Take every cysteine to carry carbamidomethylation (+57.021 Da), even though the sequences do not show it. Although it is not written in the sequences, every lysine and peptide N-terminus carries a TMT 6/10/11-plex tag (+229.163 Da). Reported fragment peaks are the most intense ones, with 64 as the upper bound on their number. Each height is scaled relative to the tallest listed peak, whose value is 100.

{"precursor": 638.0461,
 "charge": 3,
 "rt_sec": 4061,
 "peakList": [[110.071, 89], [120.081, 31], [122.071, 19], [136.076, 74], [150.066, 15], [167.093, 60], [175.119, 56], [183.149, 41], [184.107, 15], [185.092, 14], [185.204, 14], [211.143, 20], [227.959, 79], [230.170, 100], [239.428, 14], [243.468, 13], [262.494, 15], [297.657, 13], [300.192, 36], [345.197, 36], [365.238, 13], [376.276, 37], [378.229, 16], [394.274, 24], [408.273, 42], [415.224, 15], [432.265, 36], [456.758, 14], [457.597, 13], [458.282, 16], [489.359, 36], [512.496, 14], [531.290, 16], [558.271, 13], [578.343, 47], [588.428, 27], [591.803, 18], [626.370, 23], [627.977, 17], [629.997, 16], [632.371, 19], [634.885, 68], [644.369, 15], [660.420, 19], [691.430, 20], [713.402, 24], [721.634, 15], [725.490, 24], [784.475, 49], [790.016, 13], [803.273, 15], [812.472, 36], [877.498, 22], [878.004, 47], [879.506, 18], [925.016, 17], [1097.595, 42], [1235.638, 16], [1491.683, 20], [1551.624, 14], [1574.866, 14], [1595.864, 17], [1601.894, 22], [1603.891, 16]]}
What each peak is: y1 +R (175.119) | y4 +LNE (531.290) | y5 +L (644.369) | y9 (1097.595) | y11^2 +LK (784.475) | b1 +D (345.197) | b2 +L (458.282) | b3^2 +K (408.273) | b6^2 +PEN (578.343) | b7^2 +L (634.885) | b8^2 +L (691.430) | precursor-17^3 (632.371) | intact tag (230.170)
Suggested sequence: DLKPENLLLNER
How sure: 0.80
Also possible: DLKPENILLDQR - 0.15

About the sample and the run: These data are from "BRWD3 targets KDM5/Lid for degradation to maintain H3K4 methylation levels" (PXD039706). Species of origin: Drosophila melanogaster. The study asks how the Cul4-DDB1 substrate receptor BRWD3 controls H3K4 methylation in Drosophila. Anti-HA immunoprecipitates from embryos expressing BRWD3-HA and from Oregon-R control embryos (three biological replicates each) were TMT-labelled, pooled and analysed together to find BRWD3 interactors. Conditions of this sample: material: embryos; time: 18-24 h after egg laying; extract: anti-HA immunoprecipitation; mixed conditions: BRWD3-HA IP and Oregon-R control IP, 3 replicates each. Protease for the digest: trypsin. Instrument: Orbitrap Fusion (fragmentation by HCD).